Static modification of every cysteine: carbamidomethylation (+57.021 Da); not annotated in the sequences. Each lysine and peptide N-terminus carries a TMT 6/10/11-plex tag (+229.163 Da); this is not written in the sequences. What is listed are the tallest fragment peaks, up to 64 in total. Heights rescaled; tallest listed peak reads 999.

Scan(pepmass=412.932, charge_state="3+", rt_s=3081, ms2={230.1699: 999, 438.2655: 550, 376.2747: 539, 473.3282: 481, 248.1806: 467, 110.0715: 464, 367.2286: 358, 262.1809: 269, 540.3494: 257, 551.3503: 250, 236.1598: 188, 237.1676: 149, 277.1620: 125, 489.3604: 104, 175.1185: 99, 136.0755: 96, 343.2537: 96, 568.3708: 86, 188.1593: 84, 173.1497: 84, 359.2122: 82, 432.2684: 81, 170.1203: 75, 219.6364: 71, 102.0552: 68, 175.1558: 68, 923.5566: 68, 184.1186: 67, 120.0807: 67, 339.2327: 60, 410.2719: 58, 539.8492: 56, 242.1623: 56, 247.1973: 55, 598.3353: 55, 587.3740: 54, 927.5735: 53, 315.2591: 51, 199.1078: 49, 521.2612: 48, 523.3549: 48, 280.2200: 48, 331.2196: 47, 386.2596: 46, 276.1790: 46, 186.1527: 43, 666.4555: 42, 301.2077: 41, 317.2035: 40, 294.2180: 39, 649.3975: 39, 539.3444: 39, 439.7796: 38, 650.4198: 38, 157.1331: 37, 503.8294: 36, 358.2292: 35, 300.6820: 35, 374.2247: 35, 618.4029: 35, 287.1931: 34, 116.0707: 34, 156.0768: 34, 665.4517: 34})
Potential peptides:
* HAIVNPK (95%)
Elemental formula: C51[13C]8H99N13[15N]2O13
Calculated monoisotopic mass: 1235.7756 Da
Explained intensity: 54%
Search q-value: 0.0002
From protein: VWFD domain-containing protein (F6WJD5)
Position in protein: 582-588
Taxon: Equus caballus
Order not fixed by the main ion series: none
Peak labels: {"imm H": 110.0715, "b1^2": 184.1186, "b2^2": 219.6364, "tag ion": 230.1699, "y2^2": 237.1676, "b3^2": 276.1790, "a1": 339.2327, "b1": 367.2286, "b5-17^2": 374.2247, "y1": 376.2747, "a2": 410.2719, "b2": 438.2655, "y2": 473.3282, "a3": 523.3549, "b3": 551.3503, "y3": 587.3740, "b4": 650.4198}

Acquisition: Sample: Equus caballus. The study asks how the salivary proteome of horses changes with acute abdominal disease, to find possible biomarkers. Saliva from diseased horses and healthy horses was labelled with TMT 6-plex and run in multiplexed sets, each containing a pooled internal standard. Experimental condition: material: saliva; mixed conditions: acute abdominal disease and healthy horses with pooled internal standard. Proteins were digested with trypsin. Acquired on Q Exactive Plus.